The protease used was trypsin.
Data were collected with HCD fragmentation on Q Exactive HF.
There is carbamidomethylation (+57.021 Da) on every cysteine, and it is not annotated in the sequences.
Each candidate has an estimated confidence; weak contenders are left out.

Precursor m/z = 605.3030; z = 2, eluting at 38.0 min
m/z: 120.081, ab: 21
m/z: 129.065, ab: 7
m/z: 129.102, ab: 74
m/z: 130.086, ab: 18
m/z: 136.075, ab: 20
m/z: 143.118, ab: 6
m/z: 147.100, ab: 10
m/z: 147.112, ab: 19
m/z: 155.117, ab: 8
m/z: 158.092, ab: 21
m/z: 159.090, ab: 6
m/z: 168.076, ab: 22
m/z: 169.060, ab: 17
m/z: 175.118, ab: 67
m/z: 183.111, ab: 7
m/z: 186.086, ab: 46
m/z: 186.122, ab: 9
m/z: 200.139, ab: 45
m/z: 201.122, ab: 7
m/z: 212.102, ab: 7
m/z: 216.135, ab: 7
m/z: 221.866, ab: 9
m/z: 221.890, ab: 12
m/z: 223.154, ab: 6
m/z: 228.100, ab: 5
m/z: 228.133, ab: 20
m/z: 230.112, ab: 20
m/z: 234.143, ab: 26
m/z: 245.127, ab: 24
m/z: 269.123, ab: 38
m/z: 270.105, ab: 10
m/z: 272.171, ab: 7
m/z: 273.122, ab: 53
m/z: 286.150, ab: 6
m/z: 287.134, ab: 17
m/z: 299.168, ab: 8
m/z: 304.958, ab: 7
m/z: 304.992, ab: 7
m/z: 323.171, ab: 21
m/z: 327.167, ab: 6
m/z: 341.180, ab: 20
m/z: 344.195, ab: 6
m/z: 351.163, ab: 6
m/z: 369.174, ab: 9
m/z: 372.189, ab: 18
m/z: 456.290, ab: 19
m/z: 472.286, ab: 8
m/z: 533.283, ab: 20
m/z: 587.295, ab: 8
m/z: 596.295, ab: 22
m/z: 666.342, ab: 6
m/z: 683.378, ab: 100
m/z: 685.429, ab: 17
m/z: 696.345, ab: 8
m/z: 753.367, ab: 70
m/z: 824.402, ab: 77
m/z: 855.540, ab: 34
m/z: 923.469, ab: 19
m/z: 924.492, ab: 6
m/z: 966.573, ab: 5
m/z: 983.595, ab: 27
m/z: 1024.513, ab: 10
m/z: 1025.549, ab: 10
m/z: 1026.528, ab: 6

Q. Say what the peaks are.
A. 136.08: immonium Y | 158.09: a2 | 168.08: b2-H2O | 169.06: b2-NH3 | 175.12: y1 | 186.09: b2 | 228.13: int(VAG) | 269.12: b3-H2O | 270.11: b3-NH3 | 287.13: b3 | 369.17: b4-NH3 | 533.28: y5 | 596.30: prec-H2O 2+ | 696.35: y6 | 753.37: y7 | 824.40: y8 | 923.47: y9 | 1024.51: y10

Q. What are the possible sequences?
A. QGTVAGYGMVAR - 0.99